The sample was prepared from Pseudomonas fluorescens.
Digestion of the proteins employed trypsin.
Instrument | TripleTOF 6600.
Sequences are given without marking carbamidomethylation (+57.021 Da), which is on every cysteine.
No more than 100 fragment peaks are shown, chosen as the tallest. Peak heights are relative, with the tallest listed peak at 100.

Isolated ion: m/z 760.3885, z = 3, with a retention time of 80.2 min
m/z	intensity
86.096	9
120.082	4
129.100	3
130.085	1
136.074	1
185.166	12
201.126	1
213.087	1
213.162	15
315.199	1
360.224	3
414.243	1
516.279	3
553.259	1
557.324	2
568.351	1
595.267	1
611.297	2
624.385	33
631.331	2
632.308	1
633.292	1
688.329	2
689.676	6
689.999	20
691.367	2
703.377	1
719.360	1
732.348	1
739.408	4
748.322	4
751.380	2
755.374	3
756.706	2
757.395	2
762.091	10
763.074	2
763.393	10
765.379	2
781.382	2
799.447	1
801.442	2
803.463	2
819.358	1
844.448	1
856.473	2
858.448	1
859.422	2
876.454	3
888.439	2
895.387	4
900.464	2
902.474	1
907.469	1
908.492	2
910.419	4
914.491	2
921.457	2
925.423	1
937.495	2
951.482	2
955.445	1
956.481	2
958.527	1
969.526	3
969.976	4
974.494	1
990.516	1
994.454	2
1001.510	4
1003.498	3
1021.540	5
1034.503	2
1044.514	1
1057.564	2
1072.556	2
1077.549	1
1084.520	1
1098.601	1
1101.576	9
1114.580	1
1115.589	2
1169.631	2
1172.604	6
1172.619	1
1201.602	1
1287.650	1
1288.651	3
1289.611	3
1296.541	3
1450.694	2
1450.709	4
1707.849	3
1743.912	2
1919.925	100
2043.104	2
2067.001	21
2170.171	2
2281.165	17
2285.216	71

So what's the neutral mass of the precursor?
With 1.00728 as the proton mass, (m/z − 1.00728) × 3 = 2278.144 Da.

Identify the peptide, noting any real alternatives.
LVFPDGSLYDAPQHDPLPAAR
Probability: 99%
Close rivals: none close

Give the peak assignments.
86.096 (imm L/I) | 120.082 (imm F) | 136.074 (imm Y) | 185.166 (a2) | 201.126 (internal SL) | 213.087 (internal PD) | 213.162 (b2) | 360.224 (b3) | 414.243 (y4) | 624.385 (y6) | 633.292 (internal PDGSLY) | 739.408 (y7) | 858.448 (y8-H2O) | 876.454 (y8) | 974.494 (b9-H2O) | 1044.514 (b20-NH3^2+) | 1101.576 (y10) | 1172.619 (y11) | 1287.650 (y12) | 1450.709 (y13) | 1707.849 (y16) | 1919.925 (y18) | 2067.001 (y19)

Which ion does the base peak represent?
m/z 1919.925 = y18; the last 18 residues (PDGSLYDAPQHDPLPAAR), charge 1+.

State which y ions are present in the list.
y4, y6, y7, y8, y10, y11, y12, y13, y16, y18 and y19.

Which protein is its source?
Uncharacterized protein (PS928_06406, A0A5E7VTI4), residues 67 to 87 (shared; other genes: 1).

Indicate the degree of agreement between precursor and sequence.
theoretical_mz=760.3867; error=+2.4 ppm.